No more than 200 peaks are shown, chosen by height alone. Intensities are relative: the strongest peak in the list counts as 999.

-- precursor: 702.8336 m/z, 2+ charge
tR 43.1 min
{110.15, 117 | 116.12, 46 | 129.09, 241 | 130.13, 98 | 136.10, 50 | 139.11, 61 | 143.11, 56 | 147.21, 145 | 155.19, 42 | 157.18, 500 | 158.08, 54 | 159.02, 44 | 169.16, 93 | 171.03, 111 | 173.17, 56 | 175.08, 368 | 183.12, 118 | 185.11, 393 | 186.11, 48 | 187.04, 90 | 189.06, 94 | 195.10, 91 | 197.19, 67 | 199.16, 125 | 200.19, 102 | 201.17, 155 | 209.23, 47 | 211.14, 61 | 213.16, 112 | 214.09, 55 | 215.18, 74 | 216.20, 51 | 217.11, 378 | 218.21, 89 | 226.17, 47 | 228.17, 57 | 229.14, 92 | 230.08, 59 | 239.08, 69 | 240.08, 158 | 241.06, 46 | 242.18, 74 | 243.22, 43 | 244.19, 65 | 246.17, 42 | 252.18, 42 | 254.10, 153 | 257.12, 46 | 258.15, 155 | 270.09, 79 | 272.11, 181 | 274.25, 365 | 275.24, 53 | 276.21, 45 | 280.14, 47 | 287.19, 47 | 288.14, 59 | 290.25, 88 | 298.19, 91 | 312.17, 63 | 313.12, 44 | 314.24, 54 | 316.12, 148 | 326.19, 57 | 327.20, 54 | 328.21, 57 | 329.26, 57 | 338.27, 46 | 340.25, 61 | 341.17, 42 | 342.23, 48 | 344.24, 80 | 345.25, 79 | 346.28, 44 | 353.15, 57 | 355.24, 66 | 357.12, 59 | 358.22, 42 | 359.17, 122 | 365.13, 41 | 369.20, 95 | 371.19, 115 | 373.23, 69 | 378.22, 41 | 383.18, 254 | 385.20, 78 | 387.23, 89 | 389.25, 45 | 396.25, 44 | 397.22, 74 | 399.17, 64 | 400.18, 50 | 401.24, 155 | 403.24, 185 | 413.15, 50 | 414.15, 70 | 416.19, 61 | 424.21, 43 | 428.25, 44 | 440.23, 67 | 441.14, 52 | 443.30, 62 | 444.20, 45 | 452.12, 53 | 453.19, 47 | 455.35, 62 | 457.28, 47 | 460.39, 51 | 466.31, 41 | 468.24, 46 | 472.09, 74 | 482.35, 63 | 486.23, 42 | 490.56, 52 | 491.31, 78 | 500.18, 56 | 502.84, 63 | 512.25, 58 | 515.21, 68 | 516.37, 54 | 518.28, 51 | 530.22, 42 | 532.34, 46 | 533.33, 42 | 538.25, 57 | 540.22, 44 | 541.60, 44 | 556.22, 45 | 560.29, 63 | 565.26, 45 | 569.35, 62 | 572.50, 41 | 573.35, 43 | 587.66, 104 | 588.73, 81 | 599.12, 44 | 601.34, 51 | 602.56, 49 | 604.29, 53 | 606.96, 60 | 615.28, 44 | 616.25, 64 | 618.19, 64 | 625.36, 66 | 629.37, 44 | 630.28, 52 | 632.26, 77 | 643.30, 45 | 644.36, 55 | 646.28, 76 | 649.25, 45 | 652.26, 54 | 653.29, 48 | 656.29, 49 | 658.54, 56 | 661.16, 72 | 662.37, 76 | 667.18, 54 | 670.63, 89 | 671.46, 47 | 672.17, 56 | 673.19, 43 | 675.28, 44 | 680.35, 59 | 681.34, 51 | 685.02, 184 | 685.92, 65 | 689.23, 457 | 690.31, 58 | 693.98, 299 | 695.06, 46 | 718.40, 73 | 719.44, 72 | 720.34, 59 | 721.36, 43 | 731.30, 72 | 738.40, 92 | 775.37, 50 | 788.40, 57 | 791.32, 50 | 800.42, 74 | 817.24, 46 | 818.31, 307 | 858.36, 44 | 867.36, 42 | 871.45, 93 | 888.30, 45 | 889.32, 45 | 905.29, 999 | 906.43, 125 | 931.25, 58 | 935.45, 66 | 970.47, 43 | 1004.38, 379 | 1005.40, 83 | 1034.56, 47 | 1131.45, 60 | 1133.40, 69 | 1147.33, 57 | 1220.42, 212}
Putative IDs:
#1 ALSEVSEGNDIDR (99%)
Chemical formula: C56H93N17O25; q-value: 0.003; Neutral mass: 1403.653 Da
Assigned peaks: 905.29: y8, 157.18: a2, 689.23: y6, 185.11: b2, 1004.38: y9, 175.08: y1, 818.31: y7, 693.98: parent-H2O++, 383.18: b4-H2O, 1220.42: y11, 403.24: y3, 272.11: b3, 401.24: b4, 254.10: b3-H2O, 906.43: y8 isotope, 1005.40: y9 isotope, 385.20: y3-H2O, 632.26: y5, 690.31: y6 isotope, 518.28: y4

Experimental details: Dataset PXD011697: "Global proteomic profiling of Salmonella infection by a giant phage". Sample: Salmonella phage SPN3US. Recorded for this sample: material: cells; medium: M9CA medium with glucose. The protease used was trypsin. MS used: Orbitrap Fusion Lumos. Expect fragment mass errors of up to 0.5 m/z.